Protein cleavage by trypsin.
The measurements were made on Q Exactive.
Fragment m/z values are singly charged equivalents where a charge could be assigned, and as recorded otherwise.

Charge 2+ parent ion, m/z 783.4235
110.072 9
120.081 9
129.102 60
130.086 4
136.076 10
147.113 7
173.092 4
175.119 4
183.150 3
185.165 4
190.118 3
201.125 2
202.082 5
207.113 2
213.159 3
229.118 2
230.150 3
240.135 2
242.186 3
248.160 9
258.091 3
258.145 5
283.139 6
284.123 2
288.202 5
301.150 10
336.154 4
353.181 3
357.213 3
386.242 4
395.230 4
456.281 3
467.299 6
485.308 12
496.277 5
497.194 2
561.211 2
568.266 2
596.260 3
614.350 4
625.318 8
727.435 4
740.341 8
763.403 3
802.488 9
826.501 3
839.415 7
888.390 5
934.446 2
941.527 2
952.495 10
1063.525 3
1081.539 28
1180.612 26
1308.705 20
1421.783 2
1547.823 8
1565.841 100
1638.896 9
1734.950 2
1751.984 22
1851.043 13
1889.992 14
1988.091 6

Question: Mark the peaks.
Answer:
120.081 → immonium F
129.102 → y1-H2O
130.086 → y1-NH3
147.113 → y1
230.150 → a3
240.135 → b3-H2O
248.160 → y2
258.145 → b3
357.213 → internal KVE
386.242 → b4
395.230 → y3
467.299 → b5-H2O
485.308 → b5
496.277 → y4
614.350 → b6
625.318 → y5
727.435 → b7
740.341 → y6
826.501 → b8
839.415 → y7
941.527 → b9
952.495 → y8
1063.525 → y9-H2O
1081.539 → y9
1180.612 → y10
1308.705 → y11
1421.783 → y12
1565.841 → p

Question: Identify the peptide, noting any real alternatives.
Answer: SGIKVELVDETFTK, probability 99%